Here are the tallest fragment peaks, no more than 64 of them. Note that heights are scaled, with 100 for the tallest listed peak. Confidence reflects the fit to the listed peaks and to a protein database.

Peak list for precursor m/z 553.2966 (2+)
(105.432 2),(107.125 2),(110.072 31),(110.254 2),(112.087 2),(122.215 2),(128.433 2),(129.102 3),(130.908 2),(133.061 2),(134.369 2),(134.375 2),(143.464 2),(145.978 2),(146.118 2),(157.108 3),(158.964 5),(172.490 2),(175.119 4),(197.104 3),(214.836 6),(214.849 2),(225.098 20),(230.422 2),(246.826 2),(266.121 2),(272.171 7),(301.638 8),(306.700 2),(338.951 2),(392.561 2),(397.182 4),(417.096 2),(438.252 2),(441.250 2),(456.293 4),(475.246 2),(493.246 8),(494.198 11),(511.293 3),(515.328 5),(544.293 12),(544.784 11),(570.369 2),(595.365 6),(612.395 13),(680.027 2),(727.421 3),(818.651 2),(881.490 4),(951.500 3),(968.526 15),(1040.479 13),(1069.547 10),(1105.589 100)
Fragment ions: 175.119 (y1); 272.171 (y2); 612.395 (y5); 306.700 (y5++); 727.421 (y6); 881.490 (y8); 441.250 (y8++); 968.526 (y9); 225.098 (b2); 494.198 (b5); 157.108 (y1-H2O); 595.365 (y5-NH3); 951.500 (y9-NH3); 197.104 (a2); 544.293 (prec-H2O++); 544.784 (prec-NH3++); 1105.589 (prec); 110.072 (Imm-H); 112.087 (Imm-R-NH3)
Assignment: HSGPN(+0.98)ALRPR
Estimated probability: 0.99
Modified residues: deamidation on N5
Molecular formula: C46H76N18O14
Monoisotopic mass: 1104.5788 Da
Bond coverage: 6 of 9
Observed mass: 1104.579 Da

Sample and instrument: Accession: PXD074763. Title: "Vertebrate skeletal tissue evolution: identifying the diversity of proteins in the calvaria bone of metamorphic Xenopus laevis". Taxonomy: Xenopus laevis. Conditions of this sample: material: calvaria bone (frontoparietal); time: stage NF60 (metamorphic tadpole). Digestion of the proteins employed trypsin. Which instrument? Q Exactive HF-X. Fragment peaks have been charge-reduced to 1+ wherever their charge could be determined.